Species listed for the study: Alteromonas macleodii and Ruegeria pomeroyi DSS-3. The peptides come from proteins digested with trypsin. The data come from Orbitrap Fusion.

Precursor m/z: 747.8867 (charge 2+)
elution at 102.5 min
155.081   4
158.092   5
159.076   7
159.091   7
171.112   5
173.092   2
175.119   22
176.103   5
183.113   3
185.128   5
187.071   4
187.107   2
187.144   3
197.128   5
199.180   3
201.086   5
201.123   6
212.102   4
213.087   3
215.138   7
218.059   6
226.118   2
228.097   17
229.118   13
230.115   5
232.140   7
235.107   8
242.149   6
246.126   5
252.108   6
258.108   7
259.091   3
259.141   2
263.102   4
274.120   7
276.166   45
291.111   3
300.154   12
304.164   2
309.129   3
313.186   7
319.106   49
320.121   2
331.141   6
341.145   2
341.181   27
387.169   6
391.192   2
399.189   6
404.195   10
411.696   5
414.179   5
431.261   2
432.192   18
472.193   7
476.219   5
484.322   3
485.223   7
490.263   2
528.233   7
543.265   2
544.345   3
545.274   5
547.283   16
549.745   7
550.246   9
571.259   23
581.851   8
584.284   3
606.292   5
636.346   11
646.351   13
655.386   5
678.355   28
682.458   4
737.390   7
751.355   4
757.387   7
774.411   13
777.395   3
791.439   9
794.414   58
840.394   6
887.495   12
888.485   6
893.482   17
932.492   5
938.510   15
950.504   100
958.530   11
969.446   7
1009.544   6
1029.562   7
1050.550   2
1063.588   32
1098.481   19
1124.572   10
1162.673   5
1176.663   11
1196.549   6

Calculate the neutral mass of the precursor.
Neutral mass = 2 × (m/z − 1.00728) = 1493.759 Da.

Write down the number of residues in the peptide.
It contains 15 residues.

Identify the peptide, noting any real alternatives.
TGC(cam)LIGVGTGSFLGR (confident, 99%)

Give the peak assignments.
950.504 (y10); 794.414 (y8); 319.106 (b3); 1063.588 (y11); 175.119 (y1); 432.192 (b4); 893.482 (y9); 1176.663 (y12); 636.346 (y6); 404.195 (a4); 737.390 (y7); 232.140 (y2); 159.076 (b2); 331.141 (int GC(cam)L); 932.492 (y10-H2O); 545.274 (b5); 414.179 (b4-H2O); 158.092 (y1-NH3); 291.111 (a3); 584.284 (b6-H2O)
Probably co-isolated: NHGYVPTAEELAAIQVGVDTR/3 at m/z 747.38, with 252.108 (b2); 276.166 (y2); 309.129 (b3); 391.192 (y3); 472.193 (b4); 490.263 (y4); 547.283 (y5); 571.259 (b5); 646.351 (y6); 774.411 (y7); 840.394 (b8); 887.495 (y8); 958.530 (y9); 969.446 (b9); 1029.562 (y10); 1098.481 (b10)